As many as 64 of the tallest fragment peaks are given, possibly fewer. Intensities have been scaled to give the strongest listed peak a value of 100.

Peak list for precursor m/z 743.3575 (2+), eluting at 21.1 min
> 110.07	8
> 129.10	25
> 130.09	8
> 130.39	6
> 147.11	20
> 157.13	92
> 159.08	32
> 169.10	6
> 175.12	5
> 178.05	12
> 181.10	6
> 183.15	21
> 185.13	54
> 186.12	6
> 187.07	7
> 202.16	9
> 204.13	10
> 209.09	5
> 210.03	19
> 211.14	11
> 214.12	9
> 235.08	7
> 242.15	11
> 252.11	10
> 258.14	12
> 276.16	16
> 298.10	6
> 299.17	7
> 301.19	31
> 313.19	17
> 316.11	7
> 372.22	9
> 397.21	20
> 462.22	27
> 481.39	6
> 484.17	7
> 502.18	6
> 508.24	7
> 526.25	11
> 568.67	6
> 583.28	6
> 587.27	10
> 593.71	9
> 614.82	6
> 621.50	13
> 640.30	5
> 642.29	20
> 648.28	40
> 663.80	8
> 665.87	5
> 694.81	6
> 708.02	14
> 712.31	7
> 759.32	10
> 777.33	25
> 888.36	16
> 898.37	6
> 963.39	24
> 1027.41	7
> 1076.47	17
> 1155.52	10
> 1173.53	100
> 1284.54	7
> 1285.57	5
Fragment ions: 147.11 (y1) | 276.16 (y2) | 462.22 (y4) | 648.28 (y6) | 777.33 (y7) | 963.39 (y8) | 1076.47 (y9) | 1173.53 (y10) | 587.27 (y10(2+)) | 185.13 (b2) | 313.19 (b3) | 129.10 (y1-H2O) | 130.09 (y1-NH3) | 258.14 (y2-H2O) | 759.32 (y7-H2O) | 1155.52 (y10-H2O) | 642.29 (y11-H2O(2+)) | 157.13 (a2) | 159.08 (int EG-CO) | 183.15 (int PL-CO) | 187.07 (int EG) | 211.14 (int PL) | 242.15 (int LQ) | 298.10 (int E[+57.0215]E-H2O) | 316.11 (int E[+57.0215]E) | 397.21 (int PLE[+57.0215]) | 502.18 (int E[+57.0215]EGE) | 526.25 (int PLE[+57.0215]E) | 712.31 (int PLE[+57.0215]EGE)
Peptide candidates:
1) ALQPLE[+57.0215]EGEGEEK [likely, 75%]
Neutral mass: 1484.700 Da

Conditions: organism=Mus musculus. Experimental condition: strain: C2C12; material: differentiated myotubes, mitochondrial fraction; treatment: pulsed SILAC heavy arginine and lysine; time: 7 hours labelling. Digestion protease: trypsin. The mass spectrometer used was Q Exactive, with HCD as the fragmentation method.